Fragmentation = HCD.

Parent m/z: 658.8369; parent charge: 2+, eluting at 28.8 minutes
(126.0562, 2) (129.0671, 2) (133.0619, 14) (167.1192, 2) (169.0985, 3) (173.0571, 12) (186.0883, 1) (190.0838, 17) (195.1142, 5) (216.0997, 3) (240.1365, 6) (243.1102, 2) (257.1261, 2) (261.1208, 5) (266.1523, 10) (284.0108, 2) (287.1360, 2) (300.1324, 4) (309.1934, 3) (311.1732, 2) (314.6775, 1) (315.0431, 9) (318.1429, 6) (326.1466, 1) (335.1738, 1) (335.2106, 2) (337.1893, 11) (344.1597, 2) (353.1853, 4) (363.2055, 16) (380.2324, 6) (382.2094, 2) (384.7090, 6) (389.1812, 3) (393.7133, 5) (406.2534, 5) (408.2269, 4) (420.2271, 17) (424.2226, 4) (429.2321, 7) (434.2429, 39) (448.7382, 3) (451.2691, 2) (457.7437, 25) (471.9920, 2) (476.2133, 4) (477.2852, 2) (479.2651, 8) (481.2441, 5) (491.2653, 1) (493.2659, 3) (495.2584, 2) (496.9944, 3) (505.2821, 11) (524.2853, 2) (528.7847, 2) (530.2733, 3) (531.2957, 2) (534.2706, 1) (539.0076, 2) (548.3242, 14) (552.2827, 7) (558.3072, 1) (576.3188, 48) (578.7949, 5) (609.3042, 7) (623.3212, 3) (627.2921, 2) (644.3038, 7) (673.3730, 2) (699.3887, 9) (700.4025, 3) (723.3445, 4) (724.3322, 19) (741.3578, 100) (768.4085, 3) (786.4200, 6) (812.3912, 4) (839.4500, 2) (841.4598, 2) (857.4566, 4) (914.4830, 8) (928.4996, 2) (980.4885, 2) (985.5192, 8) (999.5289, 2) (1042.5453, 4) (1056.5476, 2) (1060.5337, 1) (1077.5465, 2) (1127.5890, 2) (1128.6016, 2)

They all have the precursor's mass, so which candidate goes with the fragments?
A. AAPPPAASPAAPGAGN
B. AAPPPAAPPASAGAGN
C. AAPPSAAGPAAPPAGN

Choice B (AAPPPAAPPASAGAGN). Matching b and y ions: 16 for A, 22 for B and 12 for C.

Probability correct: 99%
Peak annotations:
- y9, 741.36
- b7, 576.32
- b5, 434.24
- y9-NH3, 724.33
- y2, 190.08
- internal APPP, 363.21
- a7, 548.32
- y1, 133.06
- y2-NH3, 173.06
- b4, 337.19
- b6, 505.28
- internal APP, 266.15
- y8, 644.30
- b3, 240.14
- y4, 318.14
- internal PPASAG, 481.24
- internal PP, 195.11
- y3, 261.12
- internal PPASA, 424.22
- y9-H2O, 723.34
- y6, 476.21
- y10, 812.39
- y4-H2O, 300.13
- internal PPAS, 353.19
- y5, 389.18
- internal AP, 169.10
- a4, 309.19
- internal SAG, 216.10
- b14 iso1, 1128.60
- internal PPPAAP, 531.30
- b14, 1127.59
- b12, 999.53
- b10, 841.46
- y13, 1077.55
- internal ASAG, 287.14
- internal AG, 129.07
- a6, 477.29
- internal PP-CO, 167.12
- b13, 1056.55
- b8, 673.37
- internal AGAG, 257.13
- b11, 928.50
- y3-H2O, 243.11
- y12, 980.49
- internal GAG, 186.09
- b7-H2O, 558.31